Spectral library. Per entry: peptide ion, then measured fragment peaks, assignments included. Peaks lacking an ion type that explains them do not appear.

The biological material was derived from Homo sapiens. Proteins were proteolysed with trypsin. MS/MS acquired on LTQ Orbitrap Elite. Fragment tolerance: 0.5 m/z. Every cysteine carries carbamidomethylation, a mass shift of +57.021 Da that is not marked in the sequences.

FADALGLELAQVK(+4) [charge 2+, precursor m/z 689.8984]
[250.10,37] = y2,
[334.09,82] = b3,
[360.18,84] = y3-18,
[377.17,56] = a4,
[378.21,144] = y3,
[405.18,84] = b4,
[449.30,249] = y4,
[450.25,31] = y4 M+1,
[490.23,122] = a5,
[518.20,317] = b5,
[519.27,38] = b5 M+1,
[545.30,40] = y5-17,
[547.30,40] = a6,
[562.39,153] = y5,
[673.47,106] = y6-18,
[680.78,284] = precursor-18^2+,
[799.38,41] = b8-18,
[804.54,174] = y7,
[805.60,40] = y7 M+1,
[817.43,121] = b8,
[861.53,999] = y8,
[862.54,169] = y8 M+1,
[930.53,187] = b9,
[931.53,60] = b9 M+1,
[974.67,171] = y9,
[975.63,36] = y9 M+1,
[1001.51,258] = b10,
[1002.58,72] = b10 M+1,
[1045.67,40] = y10,
[1129.58,88] = b11,
[1160.68,91] = y11,
[1228.80,136] = b12,
[1229.65,59] = b12 M+1
Probability: 99%

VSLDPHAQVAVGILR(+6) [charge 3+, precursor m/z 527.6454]
[397.21,99] = b4-18,
[415.15,157] = b4,
[583.95,999] = y11^2+,
[641.35,214] = y12^2+,
[649.09,185] = b6,
[697.99,581] = y13^2+,
[741.58,319] = y14^2+
Probability: 99%

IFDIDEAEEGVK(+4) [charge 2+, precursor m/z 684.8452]
[261.12,136] = b2,
[307.17,47] = y3,
[376.18,369] = b3,
[377.22,43] = b3 M+1,
[436.36,61] = y4,
[461.29,166] = a4,
[489.27,106] = b4,
[565.39,260] = y5,
[636.46,285] = y6,
[675.49,576] = precursor-18^2+,
[733.38,77] = b6,
[804.45,83] = b7,
[862.56,77] = y8-18,
[880.50,730] = y8,
[881.46,110] = y8 M+1,
[993.54,280] = y9,
[994.46,46] = y9 M+1,
[1090.59,47] = y10-18,
[1101.64,43] = b10-18,
[1108.61,999] = y10,
[1109.64,196] = y10 M+1,
[1218.63,153] = b11,
[1219.62,46] = b11 M+1,
[1255.71,86] = y11
Probability: 99%